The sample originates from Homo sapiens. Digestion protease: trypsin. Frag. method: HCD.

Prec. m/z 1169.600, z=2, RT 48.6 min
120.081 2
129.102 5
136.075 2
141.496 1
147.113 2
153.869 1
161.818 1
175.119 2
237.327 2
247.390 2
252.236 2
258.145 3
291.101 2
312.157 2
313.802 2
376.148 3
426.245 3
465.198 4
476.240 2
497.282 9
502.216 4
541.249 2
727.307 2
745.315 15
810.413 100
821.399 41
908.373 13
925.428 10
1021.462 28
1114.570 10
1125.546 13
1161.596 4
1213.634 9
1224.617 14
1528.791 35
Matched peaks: y1 +R 175.12; y4 +GPP 426.25; y5 +A 497.28; y8 +PSE 810.41; y9 +D 925.43; y11 +SL 1125.55; y12 +V 1224.62; b10 1114.57; b11 +V 1213.63; b14 +SLD 1528.79; b3-H2O 312.16
Best match: SLENSVENKIVSLDPSEAGPPR 0.90
Modified residues: none
Molecular formula: C99H164N28O37
Calculated monoisotopic mass: 2337.1812 Da
Explained intensity: 59%
Backbone bonds with an ion: 7 of 21
Organism: Homo sapiens
Precursor neutral mass: 2337.185 Da
Order not shown by the fragments: S1-I10, S12-L13, P15-E17, G19-P21